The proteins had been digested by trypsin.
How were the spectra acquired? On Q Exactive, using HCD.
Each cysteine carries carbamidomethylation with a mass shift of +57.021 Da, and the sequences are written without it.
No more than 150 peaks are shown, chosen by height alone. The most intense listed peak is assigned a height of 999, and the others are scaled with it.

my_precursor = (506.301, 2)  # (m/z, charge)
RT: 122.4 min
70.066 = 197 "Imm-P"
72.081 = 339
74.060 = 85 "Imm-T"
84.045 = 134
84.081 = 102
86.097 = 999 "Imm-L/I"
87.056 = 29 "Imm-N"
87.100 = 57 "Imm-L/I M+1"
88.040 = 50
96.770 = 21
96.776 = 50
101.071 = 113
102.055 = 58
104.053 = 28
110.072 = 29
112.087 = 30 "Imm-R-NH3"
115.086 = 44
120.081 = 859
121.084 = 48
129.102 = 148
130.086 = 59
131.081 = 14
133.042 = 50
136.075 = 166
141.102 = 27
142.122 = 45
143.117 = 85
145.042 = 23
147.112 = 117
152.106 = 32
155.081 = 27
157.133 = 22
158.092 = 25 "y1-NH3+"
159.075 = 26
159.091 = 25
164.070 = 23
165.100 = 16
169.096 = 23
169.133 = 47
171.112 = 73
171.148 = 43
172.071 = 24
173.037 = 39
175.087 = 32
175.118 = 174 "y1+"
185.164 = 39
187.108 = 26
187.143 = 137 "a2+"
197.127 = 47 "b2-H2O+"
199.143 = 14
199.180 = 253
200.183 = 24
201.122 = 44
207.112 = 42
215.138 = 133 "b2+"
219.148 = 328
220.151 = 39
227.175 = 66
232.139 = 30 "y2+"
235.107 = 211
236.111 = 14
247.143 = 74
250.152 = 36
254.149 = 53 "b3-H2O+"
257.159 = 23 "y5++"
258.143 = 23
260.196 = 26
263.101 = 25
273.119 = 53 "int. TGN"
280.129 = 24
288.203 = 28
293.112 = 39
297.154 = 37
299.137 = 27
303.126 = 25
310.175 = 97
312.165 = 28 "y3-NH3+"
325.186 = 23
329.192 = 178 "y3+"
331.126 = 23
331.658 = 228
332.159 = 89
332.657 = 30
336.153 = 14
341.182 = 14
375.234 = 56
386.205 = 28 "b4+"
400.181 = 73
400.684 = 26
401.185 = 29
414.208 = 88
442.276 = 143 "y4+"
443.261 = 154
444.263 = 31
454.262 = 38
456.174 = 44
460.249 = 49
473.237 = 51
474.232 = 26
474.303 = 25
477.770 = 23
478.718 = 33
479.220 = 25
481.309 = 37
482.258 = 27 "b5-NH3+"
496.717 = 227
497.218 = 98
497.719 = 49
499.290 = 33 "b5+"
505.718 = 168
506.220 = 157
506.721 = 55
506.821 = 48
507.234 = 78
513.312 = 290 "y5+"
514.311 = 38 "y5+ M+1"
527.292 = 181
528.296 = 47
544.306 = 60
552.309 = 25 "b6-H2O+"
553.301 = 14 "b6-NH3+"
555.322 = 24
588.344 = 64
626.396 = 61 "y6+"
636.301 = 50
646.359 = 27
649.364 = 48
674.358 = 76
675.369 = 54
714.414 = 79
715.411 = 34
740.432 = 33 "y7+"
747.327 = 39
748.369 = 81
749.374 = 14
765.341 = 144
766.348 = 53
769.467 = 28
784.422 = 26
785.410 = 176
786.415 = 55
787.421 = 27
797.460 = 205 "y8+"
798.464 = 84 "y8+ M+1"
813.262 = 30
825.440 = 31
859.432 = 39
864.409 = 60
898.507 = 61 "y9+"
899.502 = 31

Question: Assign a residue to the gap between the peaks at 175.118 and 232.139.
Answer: The observed gap, 57.021, agrees with the residue mass of glycine (G), 57.021.

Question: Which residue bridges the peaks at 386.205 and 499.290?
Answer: It works out to 113.085, which fits leucine or isoleucine (L/I) (residue mass 113.084).

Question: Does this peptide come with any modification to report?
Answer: No.

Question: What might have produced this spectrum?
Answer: LTGNLALPGR [0.99]
Further peaks fit a co-eluting peptide: DFCNVSLR (2+), giving b2+ 263.101, y2+ 288.203, y3+ 375.234, y4+ 474.303, y5+ 588.344, y6+ 748.369